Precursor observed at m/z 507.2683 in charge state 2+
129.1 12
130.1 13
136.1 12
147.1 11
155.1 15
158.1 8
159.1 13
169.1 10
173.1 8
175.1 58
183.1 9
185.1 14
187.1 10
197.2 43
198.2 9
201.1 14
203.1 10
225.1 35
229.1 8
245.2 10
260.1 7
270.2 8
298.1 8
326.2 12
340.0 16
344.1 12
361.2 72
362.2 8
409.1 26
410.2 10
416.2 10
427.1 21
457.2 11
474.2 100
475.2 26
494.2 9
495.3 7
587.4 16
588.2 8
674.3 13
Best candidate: (pyro)-QLDSIIGER (prob. 99%)
Modifications: cyclisation to pyroglutamate on the N-terminus | Calculated mass: 1012.5189 Da | Mass error: +3.1 ppm | Intensity explained: 66% | Backbone bonds with an ion: 6 of 8 | Measured neutral mass: 1012.522 Da
Peak labels:
129.1 12 ?
130.1 13 ?
136.1 12 ?
147.1 11 ?
155.1 15 ?
158.1 8 y1-NH3
159.1 13 ?
169.1 10 ?
173.1 8 ?
175.1 58 y1
183.1 9 ?
185.1 14 ?
187.1 10 ?
197.2 43 a2
198.2 9 ?
201.1 14 ?
203.1 10 ?
225.1 35 b2
229.1 8 ?
245.2 10 ?
260.1 7 ?
270.2 8 ?
298.1 8 ?
326.2 12 ?
340.0 16 b3
344.1 12 y3-NH3
361.2 72 y3
362.2 8 y3 13C
409.1 26 b4-H2O
410.2 10 ?
416.2 10 ?
427.1 21 b4
457.2 11 y4-NH3
474.2 100 y4
475.2 26 y4 13C
494.2 9 ?
495.3 7 ?
587.4 16 y5
588.2 8 y5 13C
674.3 13 y6

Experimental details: Origin (species): Mus musculus. The mass spectrometer used for acquisition was Orbitrap Fusion Lumos. Low-resolution MS/MS; allow 0.5 m/z on fragment masses.